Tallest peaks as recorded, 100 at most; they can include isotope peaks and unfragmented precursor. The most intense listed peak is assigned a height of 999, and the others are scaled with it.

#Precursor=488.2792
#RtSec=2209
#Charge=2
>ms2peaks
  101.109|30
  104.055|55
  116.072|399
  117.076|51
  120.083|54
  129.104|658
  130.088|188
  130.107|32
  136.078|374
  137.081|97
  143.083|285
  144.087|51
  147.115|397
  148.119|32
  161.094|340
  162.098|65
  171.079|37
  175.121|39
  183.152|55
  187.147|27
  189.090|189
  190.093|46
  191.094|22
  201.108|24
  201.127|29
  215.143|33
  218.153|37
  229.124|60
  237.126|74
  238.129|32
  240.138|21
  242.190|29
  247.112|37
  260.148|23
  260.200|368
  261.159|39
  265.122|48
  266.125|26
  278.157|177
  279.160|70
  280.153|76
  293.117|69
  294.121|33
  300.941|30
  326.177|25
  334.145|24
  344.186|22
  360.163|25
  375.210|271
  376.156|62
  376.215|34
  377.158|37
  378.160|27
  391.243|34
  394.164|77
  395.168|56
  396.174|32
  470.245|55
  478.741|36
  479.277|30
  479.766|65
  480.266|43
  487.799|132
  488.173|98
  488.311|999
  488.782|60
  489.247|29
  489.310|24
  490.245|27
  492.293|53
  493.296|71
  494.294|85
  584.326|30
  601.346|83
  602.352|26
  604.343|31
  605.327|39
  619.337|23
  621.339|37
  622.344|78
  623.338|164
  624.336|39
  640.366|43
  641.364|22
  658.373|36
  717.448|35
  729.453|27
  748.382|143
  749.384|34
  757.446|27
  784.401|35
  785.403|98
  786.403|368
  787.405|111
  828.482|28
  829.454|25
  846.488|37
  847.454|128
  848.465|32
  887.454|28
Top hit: KVEMLPMK 99%
Chemical formula: C43H78N10O11S2
Theoretical neutral mass: 974.5293 Da
Precursor mass error: +14.9 ppm
Matched intensity: 29%
Bond coverage: 6 of 7
Neutral mass: 974.544 Da
Order taken from the database: M4-L5
Ion assignments: 101.109 (a(1)) | 104.055 (M immonium) | 129.104 (y(1)-H2O) | 130.088 (y(1)-NH3) | 130.107 (y(1)-H2O isotope) | 147.115 (y(1)) | 148.119 (y(1) isotope) | 260.148 (y(2)-H2O) | 278.157 (y(2)) | 279.160 (y(2) isotope) | 360.163 (int VEM) | 375.210 (y(3)) | 376.215 (y(3) isotope) | 470.245 (b(4)-H2O) | 479.277 (prec-H2O++) | 479.766 (prec-NH3++) | 480.266 (prec-NH3++ isotope) | 584.326 (b(5)-NH3) | 601.346 (b(5)) | 602.352 (b(5) isotope) | 619.337 (y(5)) | 748.382 (y(6)) | 749.384 (y(6) isotope) | 829.454 (b(7)) | 847.454 (y(7))

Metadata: Sample details: material: bacterial cells; medium: meat simulation medium; time: exponential growth phase. Cleavage enzyme: trypsin. Measured on Q Exactive HF-X (HCD).